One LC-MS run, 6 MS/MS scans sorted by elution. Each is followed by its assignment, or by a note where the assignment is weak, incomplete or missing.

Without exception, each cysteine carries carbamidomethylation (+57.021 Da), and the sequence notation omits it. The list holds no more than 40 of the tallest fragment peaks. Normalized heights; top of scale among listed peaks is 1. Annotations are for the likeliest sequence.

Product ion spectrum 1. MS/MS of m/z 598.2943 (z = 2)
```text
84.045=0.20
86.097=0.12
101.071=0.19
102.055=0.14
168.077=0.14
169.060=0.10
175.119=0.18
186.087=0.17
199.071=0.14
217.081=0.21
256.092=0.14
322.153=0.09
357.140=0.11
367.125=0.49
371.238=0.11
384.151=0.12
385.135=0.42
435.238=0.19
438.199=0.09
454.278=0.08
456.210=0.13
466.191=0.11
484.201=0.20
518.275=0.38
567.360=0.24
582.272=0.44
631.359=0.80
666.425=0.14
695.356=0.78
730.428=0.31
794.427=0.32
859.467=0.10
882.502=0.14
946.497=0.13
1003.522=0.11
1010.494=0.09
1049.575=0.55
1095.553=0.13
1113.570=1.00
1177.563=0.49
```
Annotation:
- immonium E-H2O, 84.045
- immonium L/I, 86.097
- a1, 101.071
- immonium E, 102.055
- b2-H2O, 168.077
- b2-NH3, 169.060
- y1, 175.119
- b2, 186.087
- b3-NH3, 256.092
- y2, 322.153
- y3-CH4SO, 371.238
- b4-H2O, 384.151
- b4-NH3, 385.135
- y3, 435.238
- b5-NH3, 484.201
- y4-CH4SO, 518.275
- y4, 582.272
- y5-CH4SO, 631.359
- y5, 695.356
- y6-CH4SO, 730.428
- y6, 794.427
- y7-CH4SO, 859.467
- y8-CH4SO, 946.497
- y9-CH4SO, 1003.522
- y8, 1010.494
Best candidate: QGSEVLM[+15.9949]LM[+15.9949]R
Estimated probability: 0.99
Calculated monoisotopic mass: 1194.5737 Da; Precursor mass error: +0.3 ppm; Bond coverage: 7 of 9; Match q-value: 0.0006; Observed mass: 1194.574 Da; Order taken from the database: Q1-G2, S3-E4

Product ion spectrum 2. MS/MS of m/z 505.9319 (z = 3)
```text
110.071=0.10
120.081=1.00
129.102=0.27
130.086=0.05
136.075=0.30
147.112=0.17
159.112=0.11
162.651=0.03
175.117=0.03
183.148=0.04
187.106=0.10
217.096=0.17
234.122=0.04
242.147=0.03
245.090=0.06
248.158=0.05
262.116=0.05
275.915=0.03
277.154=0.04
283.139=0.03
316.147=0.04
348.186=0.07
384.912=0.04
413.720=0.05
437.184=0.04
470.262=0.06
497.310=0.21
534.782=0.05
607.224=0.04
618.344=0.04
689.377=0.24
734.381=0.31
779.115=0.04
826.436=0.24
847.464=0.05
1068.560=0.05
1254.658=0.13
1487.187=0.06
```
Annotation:
- immonium H, 110.071
- immonium F, 120.081
- y1-H2O, 129.102
- y1-NH3, 130.086
- y1, 147.112
- int SV-CO, 159.112
- int SV, 187.106
- a2, 234.122
- int ALG, 242.147
- b2-NH3, 245.090
- y2, 248.158
- b2, 262.116
- int SVE, 316.147
- y8^2, 413.720
- y9^2, 470.262
- y6, 618.344
- y7, 689.377
- y8, 826.436
- y10, 1068.560
- y12, 1254.658
Best candidate: FNSVELHALGEATK
Estimated probability: 0.99
Calculated monoisotopic mass: 1514.7729 Da; Precursor mass error: +0.6 ppm; Bond coverage: 8 of 13; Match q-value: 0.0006; Observed mass: 1514.774 Da; Order taken from the database: F1-N2, S3-V4, L9-A12

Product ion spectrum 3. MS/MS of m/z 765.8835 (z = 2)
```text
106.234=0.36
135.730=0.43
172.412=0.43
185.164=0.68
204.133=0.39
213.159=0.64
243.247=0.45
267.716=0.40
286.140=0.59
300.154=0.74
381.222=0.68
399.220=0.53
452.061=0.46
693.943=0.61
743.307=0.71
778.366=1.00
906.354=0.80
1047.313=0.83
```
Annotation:
- int GEV, 286.140
- b3, 300.154
- y3, 381.222
- b4, 399.220
- y6, 743.307
Best candidate: IGEVLLYSCDPHK
Estimated probability: 0.90
Calculated monoisotopic mass: 1529.7548 Da; Precursor mass error: -1.5 ppm; Bond coverage: 4 of 12; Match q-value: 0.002; Observed mass: 1529.752 Da; Order taken from the database: I1-E3, L5-Y7, S8-D10, P11-K13

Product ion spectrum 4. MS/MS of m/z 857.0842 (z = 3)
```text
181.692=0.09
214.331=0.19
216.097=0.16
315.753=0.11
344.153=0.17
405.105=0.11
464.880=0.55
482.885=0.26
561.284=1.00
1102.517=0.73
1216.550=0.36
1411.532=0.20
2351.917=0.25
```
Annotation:
- b2, 216.097
- b3, 344.153
- y5, 561.284
- y10, 1102.517
- y11, 1216.550
Best candidate: SQQPQQQSSQIINPDSLEPETSK
Estimated probability: 0.60
Other candidates: something else (prob. 0.40)
Observed mass: 2568.231 Da

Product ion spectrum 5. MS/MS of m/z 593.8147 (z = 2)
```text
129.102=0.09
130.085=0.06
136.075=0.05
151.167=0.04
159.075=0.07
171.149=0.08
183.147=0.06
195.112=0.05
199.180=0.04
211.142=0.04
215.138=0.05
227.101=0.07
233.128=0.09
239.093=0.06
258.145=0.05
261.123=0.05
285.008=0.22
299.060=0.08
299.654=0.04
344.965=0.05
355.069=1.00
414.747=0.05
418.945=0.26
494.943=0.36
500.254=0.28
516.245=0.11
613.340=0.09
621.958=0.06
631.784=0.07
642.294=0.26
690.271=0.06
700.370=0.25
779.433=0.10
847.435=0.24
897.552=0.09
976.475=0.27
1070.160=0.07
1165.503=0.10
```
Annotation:
- a2, 183.147
- b2, 211.142
- y4, 500.254
- y5, 613.340
- y6, 700.370
- y7, 847.435
- y8, 976.475
Best candidate: LPEFSIPNNR
Estimated probability: 0.99
Calculated monoisotopic mass: 1185.6142 Da; Precursor mass error: +0.5 ppm; Bond coverage: 5 of 9; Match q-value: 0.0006; Observed mass: 1185.615 Da; Order taken from the database: L1-P2, P7-R10

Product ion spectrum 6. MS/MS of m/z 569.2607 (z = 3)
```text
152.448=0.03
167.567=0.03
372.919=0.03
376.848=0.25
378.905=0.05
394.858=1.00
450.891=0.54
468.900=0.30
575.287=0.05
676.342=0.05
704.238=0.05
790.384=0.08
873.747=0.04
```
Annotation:
- y5, 575.287
- y6, 676.342
- b5, 704.238
- y7, 790.384
Best candidate: M[+15.9949]M[+15.9949]FFDLVNTSNQAR
Estimated probability: 0.90
Calculated monoisotopic mass: 1704.7600 Da; Precursor mass error: +0.2 ppm; Bond coverage: 4 of 13; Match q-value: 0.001; Observed mass: 1704.760 Da; Order taken from the database: M1-D5, L6-V7, S10-R14

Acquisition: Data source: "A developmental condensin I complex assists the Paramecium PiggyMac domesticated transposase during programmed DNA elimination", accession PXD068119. Sample source (organism): Paramecium tetraurelia. The peptides come from proteins digested with trypsin. Data were collected on timsTOF Pro 2.